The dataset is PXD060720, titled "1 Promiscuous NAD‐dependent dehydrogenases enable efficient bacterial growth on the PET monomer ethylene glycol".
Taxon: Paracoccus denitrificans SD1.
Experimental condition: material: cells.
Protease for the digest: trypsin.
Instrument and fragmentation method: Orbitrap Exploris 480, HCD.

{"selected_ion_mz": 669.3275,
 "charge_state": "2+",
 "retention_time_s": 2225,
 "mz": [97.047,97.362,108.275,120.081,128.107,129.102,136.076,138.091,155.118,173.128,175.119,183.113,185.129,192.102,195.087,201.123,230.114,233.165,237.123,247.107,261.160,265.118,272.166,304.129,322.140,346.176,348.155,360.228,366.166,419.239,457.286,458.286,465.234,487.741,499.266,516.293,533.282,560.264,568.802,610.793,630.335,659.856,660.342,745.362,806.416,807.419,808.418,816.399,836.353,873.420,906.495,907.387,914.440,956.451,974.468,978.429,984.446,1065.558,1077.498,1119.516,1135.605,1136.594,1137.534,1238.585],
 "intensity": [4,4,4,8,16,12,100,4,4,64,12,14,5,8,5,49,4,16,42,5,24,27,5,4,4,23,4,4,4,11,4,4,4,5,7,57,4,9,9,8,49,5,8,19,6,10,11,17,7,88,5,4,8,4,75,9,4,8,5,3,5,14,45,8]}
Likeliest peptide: VTYTGADNPPFR 99%
Modifications: none | Molecular formula: C60H88N16O19 | Precursor error: -0.5 ppm | Matched intensity: 76% | Bond coverage: 10 of 11 | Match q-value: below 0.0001 | Protein's organism: Paracoccus denitrificans | Neutral mass: 1336.640 Da
Peak identities:
120.081 → immonium F
136.076 → immonium Y
173.128 → a2
175.119 → y1
183.113 → b2-H2O
201.123 → b2
230.114 → internal-TGA
237.123 → internal-TY-CO
247.107 → internal-TY-H2O
265.118 → internal-TY
304.129 → internal-YTG-H2O
322.140 → internal-YTG
346.176 → b3-H2O
348.155 → internal-TYT-H2O
366.166 → internal-TYT
419.239 → y3
465.234 → b4
487.741 → y9²⁺
499.266 → y4-NH3
516.293 → y4
560.264 → y10-H2O²⁺
610.793 → y11-H2O²⁺
630.335 → y5
745.362 → y6
816.399 → y7
873.420 → y8
956.451 → y9-H2O
974.468 → y9
1119.516 → y10-H2O
1137.534 → y10
1238.585 → y11